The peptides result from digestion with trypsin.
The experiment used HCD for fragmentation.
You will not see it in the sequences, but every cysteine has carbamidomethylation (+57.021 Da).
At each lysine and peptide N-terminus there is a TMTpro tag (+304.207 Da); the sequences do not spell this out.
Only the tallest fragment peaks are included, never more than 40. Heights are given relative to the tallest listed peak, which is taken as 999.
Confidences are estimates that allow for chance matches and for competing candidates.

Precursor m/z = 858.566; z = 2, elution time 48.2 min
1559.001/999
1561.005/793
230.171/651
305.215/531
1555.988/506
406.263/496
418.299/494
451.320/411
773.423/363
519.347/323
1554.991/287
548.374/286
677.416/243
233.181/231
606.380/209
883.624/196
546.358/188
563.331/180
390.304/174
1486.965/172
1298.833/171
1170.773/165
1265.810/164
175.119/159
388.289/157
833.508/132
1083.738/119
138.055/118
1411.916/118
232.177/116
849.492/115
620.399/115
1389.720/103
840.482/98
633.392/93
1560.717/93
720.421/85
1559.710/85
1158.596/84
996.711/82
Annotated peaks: 451.32 (y1+); 883.62 (y2+); 996.71 (y3+); 1083.74 (y4+); 1170.77 (y5+); 1298.83 (y6+); 418.30 (b1+); 546.36 (b2+); 633.39 (b3+); 720.42 (b4+); 833.51 (b5+); 1265.81 (b6+); 390.30 (a1+); 305.22 (whole tag)
Candidate: LQSSLKK [firm]
PTMs: only the fixed ones; Formula: C59[13C]21H141N13[15N]6O20; Calculated monoisotopic mass: 1715.1127 Da; Bonds covered: 6 of 6; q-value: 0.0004; Protein match: Transcription factor BTF3 homolog 4 (BTF3L4, Q96K17); Position in protein: 39-45